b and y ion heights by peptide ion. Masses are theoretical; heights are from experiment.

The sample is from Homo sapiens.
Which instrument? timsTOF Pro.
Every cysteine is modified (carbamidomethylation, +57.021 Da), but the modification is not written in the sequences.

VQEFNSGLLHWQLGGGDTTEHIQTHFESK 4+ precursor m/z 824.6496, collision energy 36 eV
228.1343	16	b2
234.1448	37	y2
357.1768	100	b3
363.1874	32	y3
495.2562	24	y8++
504.2453	22	b4
510.2558	19	y4
563.2880	36	b10++
563.7856	41	y9++
618.2882	12	b5
647.3148	22	y5
678.8307	30	y11++
705.3203	28	b6
720.3569	5	b12++
729.3546	37	y12++
748.3624	31	y6
762.3417	18	b7
776.8990	36	b13++
805.4097	18	b14++
843.8895	32	y15++
872.4003	49	y16++
875.4258	12	b8
876.4210	37	y7
928.9423	11	y17++
970.4685	28	b18++
989.5051	21	y8
992.9716	35	y18++
1085.5137	10	b20++
1086.0112	26	y19++
1126.5640	22	y9
1154.5406	19	y20++
1211.0828	24	y21++
1255.6066	16	y10
1267.6248	18	y22++
1296.1355	22	y23++
1325.1382	25	b24++
1339.6515	19	y24++
1457.7019	11	y12

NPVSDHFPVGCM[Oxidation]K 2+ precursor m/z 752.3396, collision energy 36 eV
294.1482	33	y2
311.1714	34	b3
398.2034	59	b4
454.1789	24	y3
511.2003	30	y4
513.2303	5	b5
610.2687	17	y5
650.2892	31	b6
707.3215	100	y6
797.3577	35	b7
854.3899	16	y7
894.4105	5	b8
991.4488	14	y8
993.4789	32	b9
1050.5004	10	b10
1106.4757	20	y9
1193.5078	35	y10
1292.5762	26	y11

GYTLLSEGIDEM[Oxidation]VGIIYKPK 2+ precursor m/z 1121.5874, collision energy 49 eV
221.0921	55	b2
244.1656	30	y2
322.1397	70	b3
372.2605	41	y3
435.2238	100	b4
535.3239	34	y4
548.3079	55	b5
635.3399	27	b6
648.4079	48	y5
761.4920	30	y6
764.3825	22	b7
818.5134	34	y7
821.4040	8	b8
917.5818	14	y8
934.4880	22	b9
1049.5150	26	b10
1193.6599	40	y10
1308.6868	39	y11
1421.7709	17	y12
1478.7924	33	y13
1481.6829	18	b14
1694.8669	16	y15

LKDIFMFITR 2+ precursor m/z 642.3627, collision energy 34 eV
242.1863	16	b2
276.1666	3	y2
357.2133	39	b3
389.2507	27	y3
470.2973	20	b4
536.3191	38	y4
617.3657	10	b5
667.3596	42	y5
748.4062	11	b6
814.4280	100	y6
895.4746	6	b7
927.5121	26	y7
1042.5391	31	y8
1170.6340	9	y9

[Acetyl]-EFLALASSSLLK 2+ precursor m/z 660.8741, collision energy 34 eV
319.1288	64	b2
373.2809	35	y3
432.2129	19	b3
460.3130	19	y4
503.2500	14	b4
547.3450	31	y5
616.3341	7	b5
634.3770	12	y6
687.3712	13	b6
705.4141	52	y7
818.4982	31	y8
889.5353	56	y9
1002.6194	15	y10
1061.5514	100	b10